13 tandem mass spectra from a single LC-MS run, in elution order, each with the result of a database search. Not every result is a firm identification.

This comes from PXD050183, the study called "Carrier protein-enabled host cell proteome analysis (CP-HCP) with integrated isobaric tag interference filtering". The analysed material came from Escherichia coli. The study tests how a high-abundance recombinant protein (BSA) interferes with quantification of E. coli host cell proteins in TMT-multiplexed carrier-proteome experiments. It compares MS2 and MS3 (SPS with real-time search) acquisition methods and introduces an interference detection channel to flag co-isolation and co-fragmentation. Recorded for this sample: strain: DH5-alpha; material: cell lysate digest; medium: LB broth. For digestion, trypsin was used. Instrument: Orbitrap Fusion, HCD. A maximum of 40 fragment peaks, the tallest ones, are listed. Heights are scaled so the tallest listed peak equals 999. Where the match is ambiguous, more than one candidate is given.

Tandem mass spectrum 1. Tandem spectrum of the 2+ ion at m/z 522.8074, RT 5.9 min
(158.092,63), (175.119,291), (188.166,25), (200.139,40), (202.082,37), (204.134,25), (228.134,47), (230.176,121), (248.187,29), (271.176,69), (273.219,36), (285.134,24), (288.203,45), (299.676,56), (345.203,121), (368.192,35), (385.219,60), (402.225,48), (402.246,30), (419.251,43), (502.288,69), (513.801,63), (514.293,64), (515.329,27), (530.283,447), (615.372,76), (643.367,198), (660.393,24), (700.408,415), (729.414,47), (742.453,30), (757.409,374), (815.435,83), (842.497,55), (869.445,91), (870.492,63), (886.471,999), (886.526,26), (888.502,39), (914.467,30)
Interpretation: (tmt)-DGQINLR, very high, 99%
Annotated peaks: 158.092 [y1-NH3]; 175.119 [y1]; 200.139 [int(IN-CO)]; 228.134 [int(IN)]; 271.176 [y2-NH3]; 288.203 [y2]; 345.203 [b1]; 385.219 [y3-NH3]; 402.225 [b2]; 402.246 [y3]; 502.288 [a3]; 513.801 [prec-H2O²⁺]; 514.293 [prec-NH3²⁺]; 515.329 [y4]; 530.283 [b3]; 615.372 [a4]; 643.367 [b4]; 700.408 [y6]; 729.414 [a5]; 757.409 [b5]; 842.497 [a6]; 870.492 [b6]

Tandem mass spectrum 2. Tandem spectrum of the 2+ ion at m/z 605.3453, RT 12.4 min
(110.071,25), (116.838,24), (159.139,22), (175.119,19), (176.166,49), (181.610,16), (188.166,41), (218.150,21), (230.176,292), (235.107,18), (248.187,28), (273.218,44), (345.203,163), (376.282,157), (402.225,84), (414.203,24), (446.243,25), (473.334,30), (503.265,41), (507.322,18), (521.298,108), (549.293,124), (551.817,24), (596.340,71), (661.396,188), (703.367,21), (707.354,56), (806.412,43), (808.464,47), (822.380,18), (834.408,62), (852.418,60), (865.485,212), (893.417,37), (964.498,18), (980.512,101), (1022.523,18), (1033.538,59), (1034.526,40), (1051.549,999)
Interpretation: (tmt)-DGFGPMK(tmt), high, 95%
Annotated peaks: 345.203 [b1]; 376.282 [y1]; 402.225 [b2]; 507.322 [y2]; 521.298 [a3]; 549.293 [b3]; 596.340 [prec-H2O²⁺]; 661.396 [y4]; 703.367 [b5]; 806.412 [a6]; 808.464 [y5]; 834.408 [b6]; 865.485 [y6]

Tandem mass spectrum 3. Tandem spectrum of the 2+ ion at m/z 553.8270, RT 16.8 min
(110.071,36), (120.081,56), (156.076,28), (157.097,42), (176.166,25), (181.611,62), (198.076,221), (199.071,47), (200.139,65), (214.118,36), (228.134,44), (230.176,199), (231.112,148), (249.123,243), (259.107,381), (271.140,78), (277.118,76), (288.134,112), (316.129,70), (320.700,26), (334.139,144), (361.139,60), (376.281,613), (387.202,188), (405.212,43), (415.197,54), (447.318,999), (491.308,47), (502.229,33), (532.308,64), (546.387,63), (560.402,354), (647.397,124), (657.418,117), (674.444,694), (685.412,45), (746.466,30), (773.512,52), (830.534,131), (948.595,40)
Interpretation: EFGVNLAK(tmt), very high, 99%
Annotated peaks: 120.081 [imm F]; 157.097 [int(GV)]; 200.139 [int(NL-CO)]; 214.118 [int(VN)]; 228.134 [int(NL)]; 249.123 [a2]; 259.107 [b2-H2O]; 271.140 [int(GVN)]; 277.118 [b2]; 316.129 [b3-H2O]; 334.139 [b3]; 376.281 [y1]; 415.197 [b4-H2O]; 447.318 [y2]; 560.402 [y3]; 657.418 [y4-NH3]; 674.444 [y4]; 773.512 [y5]; 830.534 [y6]

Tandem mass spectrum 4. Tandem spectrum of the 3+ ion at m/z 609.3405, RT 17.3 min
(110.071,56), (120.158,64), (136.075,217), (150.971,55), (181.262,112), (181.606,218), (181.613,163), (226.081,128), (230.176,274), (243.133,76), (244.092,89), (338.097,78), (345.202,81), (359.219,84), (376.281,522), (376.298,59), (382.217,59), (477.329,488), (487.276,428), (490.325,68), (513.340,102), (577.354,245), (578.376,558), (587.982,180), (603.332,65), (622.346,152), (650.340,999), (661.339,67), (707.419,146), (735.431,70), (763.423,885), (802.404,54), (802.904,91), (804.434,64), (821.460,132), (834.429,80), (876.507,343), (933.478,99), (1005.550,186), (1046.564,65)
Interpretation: (tmt)-EQYLLENETTK(tmt), very high, 99%
Annotated peaks: 136.075 [imm Y]; 244.092 [int(EN)]; 345.202 [y4-H2O²⁺]; 359.219 [b1]; 376.281 [y1]; 477.329 [y2]; 487.276 [b2]; 578.376 [y3]; 603.332 [prec-H2O³⁺]; 622.346 [a3]; 650.340 [b3]; 707.419 [y4]; 735.431 [a4]; 763.423 [b4]; 804.434 [y5-NH3]; 821.460 [y5]; 876.507 [b5]; 933.478 [y6-NH3]; 1005.550 [b6]; 1046.564 [y7-NH3]

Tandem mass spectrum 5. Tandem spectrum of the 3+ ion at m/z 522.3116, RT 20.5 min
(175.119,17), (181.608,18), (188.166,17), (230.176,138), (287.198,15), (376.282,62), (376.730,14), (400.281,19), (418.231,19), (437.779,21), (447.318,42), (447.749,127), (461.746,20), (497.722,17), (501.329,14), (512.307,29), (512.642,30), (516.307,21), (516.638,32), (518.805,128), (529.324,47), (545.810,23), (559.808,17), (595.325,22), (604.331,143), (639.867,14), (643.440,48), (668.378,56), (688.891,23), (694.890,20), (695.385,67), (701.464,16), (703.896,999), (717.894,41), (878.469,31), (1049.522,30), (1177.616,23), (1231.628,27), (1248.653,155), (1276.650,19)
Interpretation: unassigned

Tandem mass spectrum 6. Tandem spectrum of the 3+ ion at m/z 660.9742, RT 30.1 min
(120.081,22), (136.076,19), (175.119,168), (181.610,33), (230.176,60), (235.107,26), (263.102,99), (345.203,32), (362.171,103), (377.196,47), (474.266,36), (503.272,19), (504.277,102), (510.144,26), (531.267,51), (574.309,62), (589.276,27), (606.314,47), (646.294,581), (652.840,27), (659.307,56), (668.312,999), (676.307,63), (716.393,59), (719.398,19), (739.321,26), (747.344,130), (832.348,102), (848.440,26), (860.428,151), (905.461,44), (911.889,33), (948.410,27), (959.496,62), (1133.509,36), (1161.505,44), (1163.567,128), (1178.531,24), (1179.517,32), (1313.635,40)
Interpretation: (tmt)-DGEDPGYTLYDLSER and a sodium ion in place of a proton (+21.982 Da), position not fixed by the fragments, low, 40%
Annotated peaks: 136.076 [imm Y]; 175.119 [y1]; 345.203 [b1]; 503.272 [a3]; 504.277 [y4]; 531.267 [b3]; 646.294 [b4]; 659.307 [y11-H2O²⁺]; 668.312 [y11²⁺]

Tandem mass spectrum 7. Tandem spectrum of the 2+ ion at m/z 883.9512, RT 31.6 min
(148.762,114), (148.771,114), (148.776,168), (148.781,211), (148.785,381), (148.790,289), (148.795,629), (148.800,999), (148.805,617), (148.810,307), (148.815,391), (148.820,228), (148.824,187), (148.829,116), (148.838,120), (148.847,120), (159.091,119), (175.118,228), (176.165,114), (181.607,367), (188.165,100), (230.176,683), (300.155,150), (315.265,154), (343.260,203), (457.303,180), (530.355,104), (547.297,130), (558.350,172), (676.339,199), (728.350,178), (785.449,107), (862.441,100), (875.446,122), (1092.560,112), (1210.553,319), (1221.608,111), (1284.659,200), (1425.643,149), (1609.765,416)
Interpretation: (tmt)-LNTPYSADEVWSR, moderate, 80%
Annotated peaks: 159.091 [imm W]; 175.118 [y1]; 315.265 [a1]; 343.260 [b1]; 457.303 [b2]; 530.355 [a3]; 547.297 [y4]; 558.350 [b3]; 676.339 [y5]; 875.446 [prec-NH3²⁺]

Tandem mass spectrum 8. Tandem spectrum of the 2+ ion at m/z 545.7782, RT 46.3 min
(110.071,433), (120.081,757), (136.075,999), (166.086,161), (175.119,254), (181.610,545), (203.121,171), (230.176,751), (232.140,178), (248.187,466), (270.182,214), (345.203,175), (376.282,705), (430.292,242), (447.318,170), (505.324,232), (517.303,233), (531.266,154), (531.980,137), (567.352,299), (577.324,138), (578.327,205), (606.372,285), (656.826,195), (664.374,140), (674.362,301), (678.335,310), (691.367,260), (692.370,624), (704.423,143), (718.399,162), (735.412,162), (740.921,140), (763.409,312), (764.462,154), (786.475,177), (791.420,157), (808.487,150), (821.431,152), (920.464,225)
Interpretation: (tmt)-FAENAYF, very low, 30%
Annotated peaks: 120.081 [imm F]; 136.075 [imm Y]; 166.086 [y1]; 577.324 [b3]; 691.367 [b4]

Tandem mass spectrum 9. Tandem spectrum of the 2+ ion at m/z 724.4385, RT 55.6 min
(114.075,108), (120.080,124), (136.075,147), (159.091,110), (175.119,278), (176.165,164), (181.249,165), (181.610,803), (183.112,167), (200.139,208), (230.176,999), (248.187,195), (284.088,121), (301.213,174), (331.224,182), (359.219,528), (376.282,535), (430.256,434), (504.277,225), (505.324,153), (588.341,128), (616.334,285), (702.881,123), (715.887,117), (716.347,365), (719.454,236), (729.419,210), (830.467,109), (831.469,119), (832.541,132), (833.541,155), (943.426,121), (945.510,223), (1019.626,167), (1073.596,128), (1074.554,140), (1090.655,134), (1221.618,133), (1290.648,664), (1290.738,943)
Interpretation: (tmt)-EAWITLEK(tmt), very high, 99%
Annotated peaks: 159.091 [imm W]; 331.224 [a1]; 359.219 [b1]; 376.282 [y1]; 430.256 [b2]; 505.324 [y2]; 588.341 [a3]; 616.334 [b3]; 719.454 [y4]; 729.419 [b4]; 830.467 [b5]; 832.541 [y5]

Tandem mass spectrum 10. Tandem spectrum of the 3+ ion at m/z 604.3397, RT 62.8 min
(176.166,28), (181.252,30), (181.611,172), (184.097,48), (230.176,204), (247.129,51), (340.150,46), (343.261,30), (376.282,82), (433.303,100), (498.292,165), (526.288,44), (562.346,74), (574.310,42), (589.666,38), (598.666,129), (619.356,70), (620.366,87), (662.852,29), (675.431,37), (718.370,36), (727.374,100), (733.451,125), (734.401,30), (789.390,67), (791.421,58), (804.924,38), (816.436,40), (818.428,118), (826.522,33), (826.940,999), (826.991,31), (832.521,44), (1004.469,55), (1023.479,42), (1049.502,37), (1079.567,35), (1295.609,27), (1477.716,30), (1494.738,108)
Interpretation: none found

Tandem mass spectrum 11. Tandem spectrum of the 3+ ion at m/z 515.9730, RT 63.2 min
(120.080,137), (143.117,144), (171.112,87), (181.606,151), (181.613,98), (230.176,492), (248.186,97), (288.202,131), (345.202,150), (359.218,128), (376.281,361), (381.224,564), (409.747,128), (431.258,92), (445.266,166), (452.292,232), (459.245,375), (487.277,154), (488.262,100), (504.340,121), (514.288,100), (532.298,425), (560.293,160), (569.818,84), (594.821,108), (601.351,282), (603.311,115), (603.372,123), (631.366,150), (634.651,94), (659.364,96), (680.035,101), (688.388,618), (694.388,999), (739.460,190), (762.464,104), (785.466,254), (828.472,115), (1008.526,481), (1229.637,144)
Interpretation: none found

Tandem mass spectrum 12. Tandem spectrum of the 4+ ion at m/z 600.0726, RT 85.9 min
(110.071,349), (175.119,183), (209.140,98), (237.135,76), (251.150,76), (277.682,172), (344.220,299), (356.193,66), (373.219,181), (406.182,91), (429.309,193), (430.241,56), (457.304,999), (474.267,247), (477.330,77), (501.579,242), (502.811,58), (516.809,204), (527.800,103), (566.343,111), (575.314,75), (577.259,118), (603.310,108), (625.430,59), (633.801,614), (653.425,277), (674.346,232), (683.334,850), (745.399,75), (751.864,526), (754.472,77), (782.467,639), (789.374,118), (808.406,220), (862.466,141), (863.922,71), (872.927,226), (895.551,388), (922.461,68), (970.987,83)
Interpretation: (tmt)-NIPVELHVLLNDDAETPTR with a sodium ion in place of a proton (+21.982 Da); the site is not settled, high, 90%
Annotated peaks: 110.071 [imm H]; 175.119 [y1]; 209.140 [int(HV-CO)]; 237.135 [int(HV)]; 251.150 [int(LH)]; 356.193 [y3-NH3]; 373.219 [y3]; 474.267 [y4]; 501.579 [y13³⁺]; 516.809 [b7²⁺]; 566.343 [b8²⁺]; 577.259 [y10²⁺]; 603.310 [y5]; 633.801 [y11²⁺]; 653.425 [b4]; 674.346 [y6]; 683.334 [y12²⁺]; 751.864 [y13²⁺]; 782.467 [b5]; 789.374 [y7]; 808.406 [y14²⁺]; 862.466 [b13²⁺]; 863.922 [y15-H2O²⁺]; 872.927 [y15²⁺]; 895.551 [b6]; 922.461 [y16²⁺]; 970.987 [y17²⁺]

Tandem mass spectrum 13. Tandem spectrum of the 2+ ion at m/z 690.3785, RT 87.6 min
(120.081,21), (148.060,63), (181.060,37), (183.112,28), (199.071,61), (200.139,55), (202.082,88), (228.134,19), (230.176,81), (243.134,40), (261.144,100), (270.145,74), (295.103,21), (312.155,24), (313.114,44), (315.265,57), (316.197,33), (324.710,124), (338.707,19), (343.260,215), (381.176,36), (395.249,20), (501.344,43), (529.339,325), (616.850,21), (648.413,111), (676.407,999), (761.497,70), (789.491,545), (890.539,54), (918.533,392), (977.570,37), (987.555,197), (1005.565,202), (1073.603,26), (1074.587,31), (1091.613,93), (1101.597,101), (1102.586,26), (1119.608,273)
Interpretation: (tmt)-LWFIESNIE, very high, 99%
Annotated peaks: 120.081 [imm F]; 148.060 [y1]; 200.139 [int(NI-CO)]; 202.082 [int(SN)]; 228.134 [int(NI)]; 243.134 [y2-H2O]; 261.144 [y2]; 315.265 [a1]; 343.260 [b1]; 501.344 [a2]; 529.339 [b2]; 648.413 [a3]; 676.407 [b3]; 761.497 [a4]; 789.491 [b4]; 890.539 [a5]; 918.533 [b5]; 977.570 [a6]; 987.555 [b6-H2O]; 1005.565 [b6]; 1091.613 [a7]; 1101.597 [b7-H2O]; 1102.586 [b7-NH3]; 1119.608 [b7]